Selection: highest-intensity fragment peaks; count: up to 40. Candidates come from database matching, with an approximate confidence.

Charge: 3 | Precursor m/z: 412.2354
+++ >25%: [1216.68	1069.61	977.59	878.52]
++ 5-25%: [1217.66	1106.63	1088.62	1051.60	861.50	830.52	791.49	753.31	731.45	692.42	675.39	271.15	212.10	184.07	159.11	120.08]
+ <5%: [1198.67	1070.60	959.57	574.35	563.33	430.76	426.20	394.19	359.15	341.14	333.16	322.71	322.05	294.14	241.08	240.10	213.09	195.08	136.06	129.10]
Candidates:
  QEVSVTIRRF [almost certain, 99%]
PTMs: none; Molecular formula: C54H91N17O16; Calculated monoisotopic mass: 1233.6830 Da; Bond coverage: 6 of 9; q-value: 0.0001; Protein's organism: Homo sapiens; Observed mass: 1233.684 Da; Order not fixed by the main ion series: T6-R9
Peak assignments:
y5	692.42
y6	791.49
y7	878.52
y8	977.59
y9	1106.63
b9	1069.61
y4-NH3	574.35
y5-NH3	675.39
y7-NH3	861.50
y7-H2O++	430.76
y9-H2O	1088.62
b2-H2O	240.10
b2-NH3	241.08
b4-H2O	426.20
b9-H2O	1051.60
imm F	120.08

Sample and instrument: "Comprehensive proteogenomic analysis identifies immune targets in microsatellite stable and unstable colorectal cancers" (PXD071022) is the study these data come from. Organism: Homo sapiens. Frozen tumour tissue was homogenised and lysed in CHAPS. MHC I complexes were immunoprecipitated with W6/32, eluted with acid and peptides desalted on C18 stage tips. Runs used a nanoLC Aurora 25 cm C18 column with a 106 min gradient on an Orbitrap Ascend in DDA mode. Sample details: material: primary tumor tissue (sigmoid colon); clinical group: colon adenocarcinoma; extract: HLA class I peptides (W6/32 immunoprecipitation). The samples were not digested with a protease. Source instrument: Orbitrap Ascend.